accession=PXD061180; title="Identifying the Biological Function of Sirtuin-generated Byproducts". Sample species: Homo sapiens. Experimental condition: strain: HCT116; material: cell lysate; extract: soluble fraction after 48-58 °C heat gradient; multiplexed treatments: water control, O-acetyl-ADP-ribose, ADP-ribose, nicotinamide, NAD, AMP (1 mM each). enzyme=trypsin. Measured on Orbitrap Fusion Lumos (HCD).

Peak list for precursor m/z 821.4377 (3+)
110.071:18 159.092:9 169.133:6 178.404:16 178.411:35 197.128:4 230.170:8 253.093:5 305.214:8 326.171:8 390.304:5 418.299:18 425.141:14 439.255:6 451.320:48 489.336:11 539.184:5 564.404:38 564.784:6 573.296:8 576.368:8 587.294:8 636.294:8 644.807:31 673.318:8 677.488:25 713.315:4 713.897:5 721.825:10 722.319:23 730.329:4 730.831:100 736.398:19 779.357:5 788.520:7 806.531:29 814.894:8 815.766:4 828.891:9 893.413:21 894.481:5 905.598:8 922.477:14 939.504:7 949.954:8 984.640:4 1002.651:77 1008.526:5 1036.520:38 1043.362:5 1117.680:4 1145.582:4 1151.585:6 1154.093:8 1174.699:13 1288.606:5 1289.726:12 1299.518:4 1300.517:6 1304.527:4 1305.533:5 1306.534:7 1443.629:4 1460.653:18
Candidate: (+304.21)-IASC(+57.02)WNHDGDPVELLK(+304.21) - firm, 99%
Modified residues: a TMTpro tag on the N-terminus, carbamidomethylation on C4 and a TMTpro tag on K16; Monoisotopic mass: 2461.2921 Da; Intensity explained: 83%; Bond coverage: 15 of 15; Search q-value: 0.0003; Source protein: Presequence protease, mitochondrial (PITRM1, Q5JRX3); Precursor neutral mass: 2461.291 Da; Specificity: one end was not made by the enzyme; Order not fixed by the main ion series: none
Explained peaks:
y1: 451.320
y2: 564.404
y3: 677.488
y4: 806.531
y5: 905.598
y6: 1002.651
y7: 1117.680
y8: 1174.699
y9: 1289.726
y10++: 713.897
b1: 418.299
b2: 489.336
b3: 576.368
b4: 736.398
b5: 922.477
b6: 1036.520
b7++: 587.294
b8: 1288.606
b8++: 644.807
b9++: 673.318
b10: 1460.653
b10++: 730.831
b11++: 779.357
b12++: 828.891
b13++: 893.413
b14++: 949.954
y4-H2O: 788.520
y6-H2O: 984.640
b8-NH3++: 636.294
b10-NH3: 1443.629
b10-H2O++: 721.825
b10-NH3++: 722.319
a1: 390.304
a5: 894.481
a6: 1008.526
precursor-NH3+++: 815.766
PV-CO internal: 169.133
PV internal: 197.128
HD internal: 253.093
PVE internal: 326.171
HDGD internal: 425.141
PVEL internal: 439.255
imm H: 110.071
imm W: 159.092
tag ion: 305.214